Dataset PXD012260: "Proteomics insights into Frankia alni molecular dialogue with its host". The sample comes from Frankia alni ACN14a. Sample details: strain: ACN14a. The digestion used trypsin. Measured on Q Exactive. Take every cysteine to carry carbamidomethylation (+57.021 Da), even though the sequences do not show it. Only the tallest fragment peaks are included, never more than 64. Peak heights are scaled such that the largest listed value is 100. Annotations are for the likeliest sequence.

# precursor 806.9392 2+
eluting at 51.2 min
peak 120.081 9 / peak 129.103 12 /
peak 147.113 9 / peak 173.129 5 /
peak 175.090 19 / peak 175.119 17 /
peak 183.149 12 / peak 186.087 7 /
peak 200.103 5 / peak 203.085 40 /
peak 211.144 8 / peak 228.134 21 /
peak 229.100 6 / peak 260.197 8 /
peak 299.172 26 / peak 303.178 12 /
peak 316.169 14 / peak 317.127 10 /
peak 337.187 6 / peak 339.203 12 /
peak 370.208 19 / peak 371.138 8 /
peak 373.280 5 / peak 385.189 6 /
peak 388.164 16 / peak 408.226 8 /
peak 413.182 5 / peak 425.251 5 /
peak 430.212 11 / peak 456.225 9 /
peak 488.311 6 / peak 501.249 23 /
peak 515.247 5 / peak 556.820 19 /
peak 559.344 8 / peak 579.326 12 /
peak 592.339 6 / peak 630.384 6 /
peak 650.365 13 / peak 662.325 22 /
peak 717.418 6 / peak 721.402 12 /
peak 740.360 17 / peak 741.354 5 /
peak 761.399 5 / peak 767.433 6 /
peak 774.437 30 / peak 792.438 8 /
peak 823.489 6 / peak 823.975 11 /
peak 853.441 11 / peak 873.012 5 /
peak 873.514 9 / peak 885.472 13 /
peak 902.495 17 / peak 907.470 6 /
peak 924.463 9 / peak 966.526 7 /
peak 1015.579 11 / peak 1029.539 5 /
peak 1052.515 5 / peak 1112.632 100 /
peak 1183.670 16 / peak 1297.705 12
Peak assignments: 147.113 y1; 260.197 y2; 373.280 y3; 488.311 y4; 559.344 y5; 630.384 y6; 717.418 y7; 774.437 y8; 902.495 y9; 1015.579 y10; 1112.632 y11; 556.820 y11²⁺; 1183.670 y12; 592.339 y12²⁺; 1297.705 y13; 203.085 b2; 316.169 b3; 430.212 b4; 501.249 b5; 129.103 y1-H2O; 885.472 y9-NH3; 413.182 b4-NH3; 175.090 a2; 183.149 int(PI-CO); 186.087 int(NA); 211.144 int(PI); 228.134 int(LN); 299.172 int(ALN); 339.203 int(PIQ); 370.208 int(ALNA)
Candidates, best first:
- MALNAPIQGSAADIIK - 99%
Modified residues: none
Molecular formula: C70H121N19O22S
Monoisotopic mass: 1611.8654 Da
Share of listed intensity explained: 62%
Backbone bonds with an ion: 14 of 15
Source protein: DNA polymerase I (polA, Q0RGY0)
Location: 797-812
Organism: Frankia alni
Stretches of unproven order: M1-A2